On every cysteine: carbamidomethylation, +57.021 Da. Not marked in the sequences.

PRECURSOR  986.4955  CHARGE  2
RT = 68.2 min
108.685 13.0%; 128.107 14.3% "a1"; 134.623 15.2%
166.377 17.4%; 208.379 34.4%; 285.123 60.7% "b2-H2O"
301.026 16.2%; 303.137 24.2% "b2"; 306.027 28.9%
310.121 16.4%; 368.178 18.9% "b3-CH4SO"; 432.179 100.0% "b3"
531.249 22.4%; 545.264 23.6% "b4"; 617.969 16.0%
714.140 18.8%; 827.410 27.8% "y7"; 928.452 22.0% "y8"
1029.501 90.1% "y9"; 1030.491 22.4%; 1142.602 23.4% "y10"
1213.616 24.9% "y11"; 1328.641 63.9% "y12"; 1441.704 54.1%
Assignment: [+42.0106]-IM[+15.9949]EIVDAITTTAQSHQR [very likely, 85%]
Modified residues: acetylation on the N-terminus and oxidation on M2
Formula: C82H138N24O30S
Calculated mass: 1970.9731 Da
Cleavages seen: 9 of 16
Protein: ATP-dependent 6-phosphofructokinase, muscle type (PFKM, P08237)
Taxon: Homo sapiens
Measured neutral mass: 1970.976 Da

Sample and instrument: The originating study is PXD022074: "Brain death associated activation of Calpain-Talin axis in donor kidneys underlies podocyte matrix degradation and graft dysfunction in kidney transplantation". The sample derives from Homo sapiens. Sample details: run type: fraction series; material: kidney cortex biopsy, pooled; fraction: gel slice 09. Protease used: trypsin. Mass spectrometer used: Q Exactive HF.